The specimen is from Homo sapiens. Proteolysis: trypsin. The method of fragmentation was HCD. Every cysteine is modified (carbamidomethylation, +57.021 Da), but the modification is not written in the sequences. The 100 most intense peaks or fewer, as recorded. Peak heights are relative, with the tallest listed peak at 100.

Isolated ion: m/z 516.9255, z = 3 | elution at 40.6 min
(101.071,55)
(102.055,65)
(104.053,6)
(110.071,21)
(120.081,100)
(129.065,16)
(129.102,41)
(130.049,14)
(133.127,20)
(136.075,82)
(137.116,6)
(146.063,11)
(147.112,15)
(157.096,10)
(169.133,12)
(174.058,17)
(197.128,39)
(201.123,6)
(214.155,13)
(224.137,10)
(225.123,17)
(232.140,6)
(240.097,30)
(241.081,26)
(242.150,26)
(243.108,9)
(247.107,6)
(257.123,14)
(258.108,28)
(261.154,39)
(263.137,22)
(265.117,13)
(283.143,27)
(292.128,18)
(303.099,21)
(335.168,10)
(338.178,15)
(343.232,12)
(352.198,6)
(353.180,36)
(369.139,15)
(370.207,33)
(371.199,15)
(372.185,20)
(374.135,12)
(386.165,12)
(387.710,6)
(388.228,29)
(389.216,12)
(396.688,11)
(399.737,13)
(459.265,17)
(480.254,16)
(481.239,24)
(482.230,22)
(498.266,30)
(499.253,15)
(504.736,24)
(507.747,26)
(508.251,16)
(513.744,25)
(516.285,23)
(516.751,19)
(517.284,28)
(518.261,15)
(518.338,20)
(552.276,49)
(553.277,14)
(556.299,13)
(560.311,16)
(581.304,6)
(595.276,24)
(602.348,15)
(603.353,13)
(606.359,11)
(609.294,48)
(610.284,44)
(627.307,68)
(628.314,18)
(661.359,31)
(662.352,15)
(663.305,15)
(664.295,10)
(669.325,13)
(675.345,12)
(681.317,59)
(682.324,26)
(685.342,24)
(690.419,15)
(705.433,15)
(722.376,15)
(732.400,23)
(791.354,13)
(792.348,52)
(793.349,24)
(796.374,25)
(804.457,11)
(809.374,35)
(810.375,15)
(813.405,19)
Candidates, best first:
1. QLQQELQEYQNK (confidence 99%)
PTMs: none | Calculated monoisotopic mass: 1547.7580 Da | Matched intensity: 52% | From protein: Intersectin-2 (ITSN2, Q9NZM3)
Ions assigned:
* 147.11 = y1
* 261.15 = y2
* 389.22 = y3
* 552.28 = y4
* 681.32 = y5
* 809.37 = y6
* 242.15 = b2
* 370.21 = b3
* 498.27 = b4
* 627.31 = b5
* 129.10 = y1-H2O
* 372.19 = y3-NH3
* 663.31 = y5-H2O
* 664.30 = y5-NH3
* 792.35 = y6-NH3
* 224.14 = b2-H2O
* 225.12 = b2-NH3
* 352.20 = b3-H2O
* 353.18 = b3-NH3
* 480.25 = b4-H2O
* 481.24 = b4-NH3
* 609.29 = b5-H2O
* 610.28 = b5-NH3
* 722.38 = b6-H2O
* 101.07 = a1
* 214.16 = a2
* 240.10 = QE-H2O internal
* 243.11 = QN internal
* 257.12 = QQ internal
* 258.11 = QE internal
* 292.13 = YQ internal
* 386.17 = QQE internal
* 499.25 = LQQE internal
* 102.06 = imm(E)
* 136.08 = imm(Y)
* 553.28 = y4 isotope
* 628.31 = b5 isotope
* 682.32 = y5 isotope
* 793.35 = y6-NH3 isotope
* 810.38 = y6 isotope